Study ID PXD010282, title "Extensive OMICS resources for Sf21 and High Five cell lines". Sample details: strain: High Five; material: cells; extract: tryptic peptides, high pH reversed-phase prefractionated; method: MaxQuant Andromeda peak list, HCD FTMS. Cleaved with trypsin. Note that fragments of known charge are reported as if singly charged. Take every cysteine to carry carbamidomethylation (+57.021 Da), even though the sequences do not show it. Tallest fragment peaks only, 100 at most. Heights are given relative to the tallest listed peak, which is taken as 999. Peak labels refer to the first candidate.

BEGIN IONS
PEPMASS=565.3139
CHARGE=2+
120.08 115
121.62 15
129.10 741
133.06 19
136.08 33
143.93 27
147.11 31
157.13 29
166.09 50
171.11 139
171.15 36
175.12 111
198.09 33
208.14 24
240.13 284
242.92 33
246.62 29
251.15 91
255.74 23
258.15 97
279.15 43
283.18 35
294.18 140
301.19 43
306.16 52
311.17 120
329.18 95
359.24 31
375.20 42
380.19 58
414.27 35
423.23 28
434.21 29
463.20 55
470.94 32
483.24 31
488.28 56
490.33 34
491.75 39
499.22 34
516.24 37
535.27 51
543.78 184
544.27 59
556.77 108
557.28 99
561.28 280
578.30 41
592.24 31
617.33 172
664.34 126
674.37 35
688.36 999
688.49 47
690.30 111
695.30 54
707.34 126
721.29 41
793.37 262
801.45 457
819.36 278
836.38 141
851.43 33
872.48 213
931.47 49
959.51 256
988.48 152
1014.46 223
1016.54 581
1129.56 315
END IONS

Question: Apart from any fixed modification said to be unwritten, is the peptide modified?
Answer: No reportable modification.

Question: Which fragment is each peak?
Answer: 175.12 (y1 +R) | 359.24 (y3 +AL) | 488.28 (y4 +E) | 617.33 (y5 +E) | 688.36 (y6 +A) | 801.45 (y7 +I) | 872.48 (y8 +A) | 959.51 (y9 +S) | 1016.54 (y10 +G) | 171.11 (b2 +IG) | 258.15 (b3 +S) | 329.18 (b4 +A) | 240.13 (b3-H2O) | 311.17 (b4-H2O) | 301.19 (a4)

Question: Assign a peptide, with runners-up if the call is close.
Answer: IGSAIAEEALR - 99%

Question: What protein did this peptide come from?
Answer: Protein cycle isoform X1 (LOC118268768, A0A9R0D427, Spodoptera frugiperda), residues 607 to 617 (shared; other genes: 2).